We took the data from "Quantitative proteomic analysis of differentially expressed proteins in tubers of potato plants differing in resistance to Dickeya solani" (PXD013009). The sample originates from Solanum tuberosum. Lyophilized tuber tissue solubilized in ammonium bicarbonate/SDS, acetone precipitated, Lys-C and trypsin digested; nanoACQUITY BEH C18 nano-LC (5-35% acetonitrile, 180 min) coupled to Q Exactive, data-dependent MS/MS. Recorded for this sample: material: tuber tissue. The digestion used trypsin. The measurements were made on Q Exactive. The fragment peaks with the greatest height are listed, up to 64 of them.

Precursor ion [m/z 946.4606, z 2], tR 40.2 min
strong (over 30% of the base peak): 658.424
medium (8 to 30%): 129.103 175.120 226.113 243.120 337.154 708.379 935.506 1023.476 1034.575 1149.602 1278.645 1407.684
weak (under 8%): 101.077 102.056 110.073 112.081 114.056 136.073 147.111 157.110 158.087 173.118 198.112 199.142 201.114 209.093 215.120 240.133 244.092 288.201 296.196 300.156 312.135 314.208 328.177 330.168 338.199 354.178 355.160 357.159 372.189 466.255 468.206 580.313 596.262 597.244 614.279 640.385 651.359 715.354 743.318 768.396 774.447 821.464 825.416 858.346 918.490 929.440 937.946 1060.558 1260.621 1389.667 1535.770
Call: (+42.01)-AENKEEDVNLGANKYR (confidence 99%)
PTMs: acetylation on the N-terminus
Chemical formula: C79H126N24O30
Calculated mass: 1890.9072 Da
Precursor error: -0.3 ppm
Share of listed intensity explained: 36%
Cleavages seen: 12 of 15
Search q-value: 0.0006
Observed mass: 1890.907 Da
Order not shown by the fragments: A12-Y15
Fragment assignments:
y_1 175.120
y_5 651.359
y_6 708.379
y_7 821.464
y_8 935.506
y_9 1034.575
y_10 1149.602
y_11 1278.645
y_12 1407.684
y_13 1535.770
y_13^2+ 768.396
y_14^2+ 825.416
b_1 114.056
b_5 614.279
b_6 743.318
b_7 858.346
y_1-H2O 157.110
y_12-H2O 1389.667
b_4-NH3 468.206
b_5-H2O 596.262
p-NH3^2+ 937.946
ENK-H2O internal 354.178
ENK internal 372.189
immonium E 102.056